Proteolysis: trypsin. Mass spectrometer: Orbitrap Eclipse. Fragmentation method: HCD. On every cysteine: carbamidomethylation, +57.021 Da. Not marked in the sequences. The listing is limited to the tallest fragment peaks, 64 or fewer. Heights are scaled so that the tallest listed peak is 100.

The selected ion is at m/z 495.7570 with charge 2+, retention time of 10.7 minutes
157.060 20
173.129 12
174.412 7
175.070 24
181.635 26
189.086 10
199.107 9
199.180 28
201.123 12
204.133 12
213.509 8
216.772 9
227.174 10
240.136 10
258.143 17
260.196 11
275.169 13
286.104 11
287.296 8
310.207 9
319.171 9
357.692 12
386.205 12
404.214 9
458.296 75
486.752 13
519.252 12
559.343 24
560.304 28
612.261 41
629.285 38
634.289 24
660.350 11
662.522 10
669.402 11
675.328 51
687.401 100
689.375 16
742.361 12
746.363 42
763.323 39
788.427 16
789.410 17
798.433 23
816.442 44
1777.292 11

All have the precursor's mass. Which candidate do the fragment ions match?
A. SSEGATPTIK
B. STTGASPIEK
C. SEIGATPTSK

A; SSEGATPTIK.

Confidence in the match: very strong
Peak assignments: {"260.196": "y2", "458.296": "y4", "559.343": "y5", "687.401": "y7", "816.442": "y8", "175.070": "b2", "798.433": "y8-H2O", "157.060": "b2-H2O", "286.104": "b3-H2O", "612.261": "b7-H2O", "486.752": "prec-H2O 2+", "199.107": "internal-TP"}